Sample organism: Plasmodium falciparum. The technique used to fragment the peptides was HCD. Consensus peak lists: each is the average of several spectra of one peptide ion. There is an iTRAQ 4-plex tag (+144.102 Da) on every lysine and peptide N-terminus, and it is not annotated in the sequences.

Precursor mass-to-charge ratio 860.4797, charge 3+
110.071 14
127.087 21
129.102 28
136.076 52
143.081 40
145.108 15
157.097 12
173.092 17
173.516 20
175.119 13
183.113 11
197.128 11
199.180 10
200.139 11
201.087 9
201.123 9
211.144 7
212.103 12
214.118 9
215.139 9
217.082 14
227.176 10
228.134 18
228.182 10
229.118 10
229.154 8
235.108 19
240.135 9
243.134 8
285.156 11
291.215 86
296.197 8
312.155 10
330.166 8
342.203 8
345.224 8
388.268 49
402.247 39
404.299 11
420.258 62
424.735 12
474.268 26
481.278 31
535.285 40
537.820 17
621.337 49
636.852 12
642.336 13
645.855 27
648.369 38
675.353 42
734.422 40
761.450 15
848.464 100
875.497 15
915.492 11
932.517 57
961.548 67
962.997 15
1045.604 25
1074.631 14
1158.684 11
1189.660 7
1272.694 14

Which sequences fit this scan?
1. TVEFLNLIDTMILGNLLDEK, 99%

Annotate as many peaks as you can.
291.22 -> y1, 420.26 -> y2, 535.29 -> y3, 648.37 -> y4, 761.45 -> y5, 875.50 -> y6, 932.52 -> y7, 1045.60 -> y8, 1158.68 -> y9, 345.22 -> b2, 474.27 -> b3, 621.34 -> b4, 734.42 -> b5, 848.46 -> b6, 961.55 -> b7, 1074.63 -> b8, 1189.66 -> b9, 402.25 -> y2-H2O, 915.49 -> y7-NH3, 636.85 -> y10-NH3++, 1272.69 -> b10-H2O, 199.18 -> internal-LI-CO, 200.14 -> internal-LN-CO, 201.12 -> internal-VE-CO, 217.08 -> internal-DT, 227.18 -> internal-LI, 228.13 -> internal-LN, 229.12 -> internal-VE, 285.16 -> internal-LGN, 312.16 -> internal-IDT-H2O, 330.17 -> internal-IDT, 342.20 -> internal-LID, 145.11 -> whole tag

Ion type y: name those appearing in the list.
y1, y2, y3, y4, y5, y6, y7, y8 and y9.

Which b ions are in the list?
b2, b3, b4, b5, b6, b7, b8 and b9.

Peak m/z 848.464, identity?
At m/z 848.464 the ion is b6, which denotes the first 6 residues (TVEFLN), charge 1+.